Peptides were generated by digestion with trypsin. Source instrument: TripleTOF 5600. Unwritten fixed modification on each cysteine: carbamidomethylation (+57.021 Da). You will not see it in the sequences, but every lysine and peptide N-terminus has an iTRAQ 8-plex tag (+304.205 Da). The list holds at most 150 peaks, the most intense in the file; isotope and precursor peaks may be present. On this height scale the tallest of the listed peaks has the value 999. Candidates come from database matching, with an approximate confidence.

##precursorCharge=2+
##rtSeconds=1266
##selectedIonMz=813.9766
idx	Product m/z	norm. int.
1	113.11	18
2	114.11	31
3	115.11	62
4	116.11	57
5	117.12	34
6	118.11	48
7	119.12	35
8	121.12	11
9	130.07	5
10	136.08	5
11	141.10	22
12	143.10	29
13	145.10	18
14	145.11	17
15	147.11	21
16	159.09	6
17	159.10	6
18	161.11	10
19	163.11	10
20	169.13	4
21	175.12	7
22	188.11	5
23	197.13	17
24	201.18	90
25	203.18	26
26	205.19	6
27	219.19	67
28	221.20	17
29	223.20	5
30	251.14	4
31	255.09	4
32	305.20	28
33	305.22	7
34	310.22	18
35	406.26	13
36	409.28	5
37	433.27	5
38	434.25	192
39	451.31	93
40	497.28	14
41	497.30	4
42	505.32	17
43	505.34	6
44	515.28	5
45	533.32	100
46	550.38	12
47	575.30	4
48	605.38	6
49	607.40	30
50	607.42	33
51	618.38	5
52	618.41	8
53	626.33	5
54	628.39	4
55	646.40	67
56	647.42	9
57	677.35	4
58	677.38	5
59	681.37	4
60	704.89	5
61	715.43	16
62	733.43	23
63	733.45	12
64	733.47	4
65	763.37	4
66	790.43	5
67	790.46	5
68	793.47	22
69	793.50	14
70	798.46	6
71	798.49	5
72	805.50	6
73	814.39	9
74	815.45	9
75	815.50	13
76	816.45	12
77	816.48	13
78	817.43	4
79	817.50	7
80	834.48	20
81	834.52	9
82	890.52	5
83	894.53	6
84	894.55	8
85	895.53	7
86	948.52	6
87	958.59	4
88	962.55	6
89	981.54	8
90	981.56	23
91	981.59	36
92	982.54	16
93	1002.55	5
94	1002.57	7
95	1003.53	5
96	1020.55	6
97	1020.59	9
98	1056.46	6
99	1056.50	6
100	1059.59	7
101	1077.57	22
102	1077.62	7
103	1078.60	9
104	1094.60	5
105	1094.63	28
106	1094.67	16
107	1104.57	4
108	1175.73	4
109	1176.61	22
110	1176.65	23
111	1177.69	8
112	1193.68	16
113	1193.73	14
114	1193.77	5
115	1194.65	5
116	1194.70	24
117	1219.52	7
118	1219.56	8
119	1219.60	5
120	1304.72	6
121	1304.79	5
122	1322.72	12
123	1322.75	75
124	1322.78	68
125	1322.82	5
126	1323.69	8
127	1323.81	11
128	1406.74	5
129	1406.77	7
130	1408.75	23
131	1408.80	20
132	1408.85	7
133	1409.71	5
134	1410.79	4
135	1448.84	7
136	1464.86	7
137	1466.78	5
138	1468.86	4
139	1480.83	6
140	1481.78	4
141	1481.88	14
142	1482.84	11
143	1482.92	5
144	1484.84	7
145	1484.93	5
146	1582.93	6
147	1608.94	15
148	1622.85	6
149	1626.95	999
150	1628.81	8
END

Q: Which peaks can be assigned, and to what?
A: 113.11 = reporter, 114.11 = reporter, 115.11 = reporter, 116.11 = reporter, 117.12 = reporter, 118.11 = reporter, 119.12 = reporter, 121.12 = reporter, 159.09 = imm(W), 406.26 = a1, 434.25 = b1, 451.31 = y1, 505.32 = a2, 533.32 = b2, 550.38 = y2, 607.42 = y3, 618.41 = a3, 628.39 = b3-H2O, 646.40 = b3, 715.43 = b4-H2O, 733.45 = b4, 793.50 = y4, 816.48 = b5-H2O, 834.48 = b5, 894.53 = y5, 981.56 = y6, 1002.55 = b6-H2O, 1020.55 = b6, 1059.59 = b7-H2O, 1077.57 = b7, 1077.62 = y7-NH3, 1094.67 = y7, 1176.65 = b8, 1193.73 = y8, 1626.95 = precursor

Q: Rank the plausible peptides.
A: EVISTWGVK - 99%

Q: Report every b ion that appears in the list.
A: b1, b2, b3, b4, b5, b6, b7 and b8.

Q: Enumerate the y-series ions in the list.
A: y1, y2, y3, y4, y5, y6, y7 and y8.

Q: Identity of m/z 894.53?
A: Peak at m/z 894.53, assigned y5: the last 5 residues (TWGVK), charge 1+.

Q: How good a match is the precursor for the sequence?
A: theoretical_mz=813.9874; error=-13.2 ppm.